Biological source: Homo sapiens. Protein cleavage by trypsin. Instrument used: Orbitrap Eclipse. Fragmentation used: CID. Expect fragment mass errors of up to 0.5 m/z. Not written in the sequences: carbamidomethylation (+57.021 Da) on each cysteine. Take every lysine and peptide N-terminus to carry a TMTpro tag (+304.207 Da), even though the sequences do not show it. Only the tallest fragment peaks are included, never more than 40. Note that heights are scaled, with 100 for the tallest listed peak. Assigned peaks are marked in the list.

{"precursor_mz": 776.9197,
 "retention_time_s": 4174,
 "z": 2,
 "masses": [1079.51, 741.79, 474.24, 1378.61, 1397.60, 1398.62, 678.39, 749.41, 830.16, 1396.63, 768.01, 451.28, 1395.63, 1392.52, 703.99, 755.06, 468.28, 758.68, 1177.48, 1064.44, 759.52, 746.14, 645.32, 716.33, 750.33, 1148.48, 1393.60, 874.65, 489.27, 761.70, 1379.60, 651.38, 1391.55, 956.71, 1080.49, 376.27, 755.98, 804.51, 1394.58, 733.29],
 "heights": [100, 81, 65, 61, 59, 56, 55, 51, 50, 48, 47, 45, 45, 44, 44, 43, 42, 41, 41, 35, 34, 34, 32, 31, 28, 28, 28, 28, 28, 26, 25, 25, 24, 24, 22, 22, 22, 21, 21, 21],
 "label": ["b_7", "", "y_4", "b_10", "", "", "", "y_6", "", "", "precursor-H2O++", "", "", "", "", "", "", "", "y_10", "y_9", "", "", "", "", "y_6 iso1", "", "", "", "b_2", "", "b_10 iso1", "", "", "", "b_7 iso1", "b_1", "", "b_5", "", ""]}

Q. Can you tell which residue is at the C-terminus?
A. It is arginine (R).

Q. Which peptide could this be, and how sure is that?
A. ALTTLCDLADR
Conf.: very high